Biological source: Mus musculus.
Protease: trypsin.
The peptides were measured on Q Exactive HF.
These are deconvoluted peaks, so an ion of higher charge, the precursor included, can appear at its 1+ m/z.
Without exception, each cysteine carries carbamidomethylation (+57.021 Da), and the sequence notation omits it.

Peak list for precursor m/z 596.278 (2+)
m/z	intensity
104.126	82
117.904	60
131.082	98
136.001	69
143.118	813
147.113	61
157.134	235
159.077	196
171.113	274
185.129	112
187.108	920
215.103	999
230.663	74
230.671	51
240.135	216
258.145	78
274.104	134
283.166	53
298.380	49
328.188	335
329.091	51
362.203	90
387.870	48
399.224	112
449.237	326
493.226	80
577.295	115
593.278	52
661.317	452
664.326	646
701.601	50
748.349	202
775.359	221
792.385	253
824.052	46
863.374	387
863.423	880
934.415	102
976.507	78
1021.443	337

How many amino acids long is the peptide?
Number of residues: 13.

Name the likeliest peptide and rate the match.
{"GLSADSPASDGSK": 0.99}

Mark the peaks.
147.113 y1
493.226 y5
661.317 y7
748.349 y8
863.374 y9
934.415 y10
1021.443 y11
171.113 b2
258.145 b3
240.135 b3-H2O
143.118 a2
274.104 int(SAD)

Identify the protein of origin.
Proliferation marker protein Ki-67 (Mki67, E9PVX6), residues 157 to 169.

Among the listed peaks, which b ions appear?
b2 and b3.

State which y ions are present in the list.
y1, y5, y7, y8, y9, y10 and y11.